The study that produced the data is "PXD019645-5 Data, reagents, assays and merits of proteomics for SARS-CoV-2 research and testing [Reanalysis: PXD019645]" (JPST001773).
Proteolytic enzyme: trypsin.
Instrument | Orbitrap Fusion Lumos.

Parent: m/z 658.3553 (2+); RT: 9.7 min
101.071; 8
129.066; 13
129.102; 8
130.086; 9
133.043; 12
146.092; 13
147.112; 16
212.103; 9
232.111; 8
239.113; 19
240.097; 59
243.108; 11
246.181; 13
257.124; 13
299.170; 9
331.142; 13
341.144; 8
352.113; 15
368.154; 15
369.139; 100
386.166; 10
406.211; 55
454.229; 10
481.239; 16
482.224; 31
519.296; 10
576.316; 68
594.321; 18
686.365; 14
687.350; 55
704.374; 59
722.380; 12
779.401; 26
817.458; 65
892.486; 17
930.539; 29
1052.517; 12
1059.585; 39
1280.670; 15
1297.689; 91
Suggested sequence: QQELIQGIC(+57.02)VK
Confidence in the match: 0.99
Elemental formula: C56H98N16O18S
Calculated mass: 1314.6966 Da
Mass error: -0.4 ppm
Bond coverage: 10 of 10
Neutral mass: 1314.696 Da
Order not fixed by the main ion series: none
Explained peaks:
mz,ion
101.071,a1+
129.102,y1-H2O+
130.086,y1-NH3+
133.043,imm C(cam)
147.112,y1+
239.113,b2-H2O+
240.097,b2-NH3+
246.181,y2+
257.124,b2+
299.170,int IQG
331.142,int GIC(+57.02)
368.154,b3-H2O+
369.139,b3-NH3+
386.166,b3+
406.211,y3+
481.239,b4-H2O+
482.224,b4-NH3+
519.296,y4+
576.316,y5+
594.321,y10++
687.350,y6-NH3+
704.374,y6+
722.380,b6-H2O+
779.401,b7-H2O+
817.458,y7+
892.486,b8-H2O+
930.539,y8+
1052.517,b9-H2O+
1059.585,y9+